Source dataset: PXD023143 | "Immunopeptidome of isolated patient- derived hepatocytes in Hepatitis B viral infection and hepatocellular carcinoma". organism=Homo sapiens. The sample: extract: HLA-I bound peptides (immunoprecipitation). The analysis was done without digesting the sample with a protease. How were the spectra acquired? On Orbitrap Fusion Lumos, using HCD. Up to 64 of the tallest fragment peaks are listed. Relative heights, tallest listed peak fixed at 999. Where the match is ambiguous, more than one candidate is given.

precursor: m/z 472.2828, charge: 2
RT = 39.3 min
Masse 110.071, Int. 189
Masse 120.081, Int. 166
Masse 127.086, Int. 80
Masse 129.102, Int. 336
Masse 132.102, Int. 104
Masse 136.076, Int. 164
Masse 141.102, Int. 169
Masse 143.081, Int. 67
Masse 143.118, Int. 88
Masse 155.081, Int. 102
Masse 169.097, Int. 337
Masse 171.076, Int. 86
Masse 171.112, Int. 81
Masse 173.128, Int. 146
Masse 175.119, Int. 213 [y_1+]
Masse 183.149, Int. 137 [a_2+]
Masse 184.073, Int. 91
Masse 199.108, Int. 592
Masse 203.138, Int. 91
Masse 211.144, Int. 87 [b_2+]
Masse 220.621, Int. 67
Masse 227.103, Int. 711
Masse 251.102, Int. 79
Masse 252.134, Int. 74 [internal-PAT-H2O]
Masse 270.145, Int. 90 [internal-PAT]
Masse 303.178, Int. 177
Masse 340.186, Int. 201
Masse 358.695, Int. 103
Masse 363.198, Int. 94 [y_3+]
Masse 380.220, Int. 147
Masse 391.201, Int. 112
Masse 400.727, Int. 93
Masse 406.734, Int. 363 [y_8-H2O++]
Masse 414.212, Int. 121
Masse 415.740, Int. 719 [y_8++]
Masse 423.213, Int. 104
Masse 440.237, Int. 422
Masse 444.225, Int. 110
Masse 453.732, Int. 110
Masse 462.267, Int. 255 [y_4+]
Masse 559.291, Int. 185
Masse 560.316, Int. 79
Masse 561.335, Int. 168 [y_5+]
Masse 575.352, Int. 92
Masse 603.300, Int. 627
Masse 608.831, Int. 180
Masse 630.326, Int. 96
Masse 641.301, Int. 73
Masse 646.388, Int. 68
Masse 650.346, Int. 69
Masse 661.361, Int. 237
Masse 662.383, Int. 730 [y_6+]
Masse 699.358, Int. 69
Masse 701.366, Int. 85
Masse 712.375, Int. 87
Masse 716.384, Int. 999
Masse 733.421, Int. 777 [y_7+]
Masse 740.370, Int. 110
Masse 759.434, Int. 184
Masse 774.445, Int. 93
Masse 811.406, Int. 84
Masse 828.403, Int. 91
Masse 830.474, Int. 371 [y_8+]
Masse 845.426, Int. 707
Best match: IPATVVTSR
Probability: 99%
Next best: n/a
Mods: none; Precursor error: +1.3 ppm; Explained intensity: 30%; Backbone bonds with an ion: 7 of 8; Species: Homo sapiens; Observed mass: 942.551 Da; Order not fixed by the main ion series: T7-S8
Another precursor seems to contribute: FPAAPAPKM[Oxidation] [z=2] - y_3+ 391.20, y_5+ 559.29, y_6+ 630.33, y_7+ 701.37